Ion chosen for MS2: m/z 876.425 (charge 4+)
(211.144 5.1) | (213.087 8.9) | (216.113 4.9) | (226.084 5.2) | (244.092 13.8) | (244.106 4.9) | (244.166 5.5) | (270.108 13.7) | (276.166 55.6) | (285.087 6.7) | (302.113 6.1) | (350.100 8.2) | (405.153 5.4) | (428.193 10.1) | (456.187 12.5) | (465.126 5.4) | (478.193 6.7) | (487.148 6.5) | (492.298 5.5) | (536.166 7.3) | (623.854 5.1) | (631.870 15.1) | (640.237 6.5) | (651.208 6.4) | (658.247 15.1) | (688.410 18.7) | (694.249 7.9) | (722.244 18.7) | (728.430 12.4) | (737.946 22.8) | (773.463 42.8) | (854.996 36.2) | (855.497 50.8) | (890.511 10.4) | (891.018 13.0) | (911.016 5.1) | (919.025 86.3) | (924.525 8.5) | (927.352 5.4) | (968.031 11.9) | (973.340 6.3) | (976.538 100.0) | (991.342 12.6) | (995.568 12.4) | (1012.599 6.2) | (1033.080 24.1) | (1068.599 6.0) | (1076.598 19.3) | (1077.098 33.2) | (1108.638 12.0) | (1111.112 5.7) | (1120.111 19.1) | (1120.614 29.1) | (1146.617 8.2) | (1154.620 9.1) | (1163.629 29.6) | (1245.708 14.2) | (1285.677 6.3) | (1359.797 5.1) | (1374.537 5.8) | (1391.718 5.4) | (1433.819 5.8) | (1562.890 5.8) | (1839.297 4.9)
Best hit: WDSDM(+15.99)APDGWSSSIDGAYAVIHLAGRPLLETR [very high]
PTMs: oxidation on M5 | Molecular formula: C154H232N42O50S | Monoisotopic mass: 3501.6623 Da | Share of listed intensity explained: 87% | Bonds covered: 18 of 31 | From protein: TIGR01777 family protein (CT0131, Q8KG37) | Location: 52-83 | Observed mass: 3501.671 Da | Order not shown by the fragments: W1-D2, S3-M5, P7-G9, H22-R26, P27-E30, T31-R32
Ion assignments: y_18^2+ = 976.54, y_17^2+ = 919.03, y_2 = 276.17, y_15^2+ isotope = 855.50, y_14^2+ = 773.46, y_15^2+ = 855.00, y_20^2+ isotope = 1077.10, y_22^2+ = 1163.63, y_21^2+ isotope = 1120.61, y_19^2+ = 1033.08, y_13^2+ = 737.95, y_20^2+ = 1076.60, y_21^2+ = 1120.11, y_12^2+ = 688.41, b_6 = 722.24, b_6-CH4SO = 658.25, y_11^2+ = 631.87, y_11-NH3 = 1245.71, int DGA = 244.09, int PDG = 270.11, y_16^2+ isotope = 891.02, b_9 = 991.34, int PDGW = 456.19, y_6 = 728.43, y_9-NH3 = 995.57, y_10-NH3 = 1108.64, y_18-NH3^2+ = 968.03, y_16^2+ = 890.51, y_22-H2O^2+ = 1154.62, int PD = 213.09, y_8-NH3 = 924.53, int SDM(+15.99) = 350.10, a_6 = 694.25, b_5 = 651.21, b_9-H2O = 973.34, b_2 = 302.11, y_21-H2O^2+ = 1111.11, y_13^3+ = 492.30, int DSDM(+15.99) = 465.13, b_9-CH4SO = 927.35, int PL = 211.14, int GW-CO = 216.11, int GW = 244.11

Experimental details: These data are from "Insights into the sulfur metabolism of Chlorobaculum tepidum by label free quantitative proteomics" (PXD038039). The specimen is from Chlorobaculum tepidum TLS. Sample details: material: whole cell lysate; time: 40 hours post incubation. Protease used: trypsin. The data were collected using HCD fragmentation.